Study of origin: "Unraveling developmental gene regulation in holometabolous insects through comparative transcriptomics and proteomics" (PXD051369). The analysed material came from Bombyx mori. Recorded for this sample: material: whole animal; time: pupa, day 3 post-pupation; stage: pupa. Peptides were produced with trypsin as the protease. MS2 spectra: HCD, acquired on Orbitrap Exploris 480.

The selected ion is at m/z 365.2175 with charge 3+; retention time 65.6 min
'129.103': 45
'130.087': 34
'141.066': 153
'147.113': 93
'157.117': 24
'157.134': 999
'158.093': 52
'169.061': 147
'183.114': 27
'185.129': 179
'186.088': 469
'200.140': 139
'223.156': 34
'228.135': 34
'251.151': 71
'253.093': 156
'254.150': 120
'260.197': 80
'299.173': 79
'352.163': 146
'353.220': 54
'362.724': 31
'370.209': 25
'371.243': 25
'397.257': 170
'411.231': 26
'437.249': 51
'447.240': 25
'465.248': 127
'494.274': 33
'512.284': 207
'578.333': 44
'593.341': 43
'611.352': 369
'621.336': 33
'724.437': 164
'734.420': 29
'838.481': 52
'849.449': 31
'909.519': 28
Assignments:
147.113	y1 +K
260.197	y2 +L
397.257	y3 +H
512.284	y4 +D
611.352	y5 +V
724.437	y6 +I
362.724	y6²⁺
838.481	y7 +N
909.519	y8 +A
185.129	b2 +AI
370.209	b4 +AN
129.103	y1-H2O
130.087	y1-NH3
494.274	y4-H2O
593.341	y5-H2O
411.231	y7-NH3²⁺
157.134	a2
158.093	int. AN-CO
186.088	int. AN
200.140	int. NI-CO
223.156	int. HL-CO
228.135	int. NI
251.151	int. HL
253.093	int. DH
299.173	int. IAN
352.163	int. VDH
465.248	int. IVDH
Call: AIANIVDHLK (0.99)
PTMs: none
Elemental formula: C49H84N14O14
Precursor mass error: +1.4 ppm
Share of listed intensity explained: 84%
Cleavages seen: 8 of 9
Stretches of unproven order: A1-I2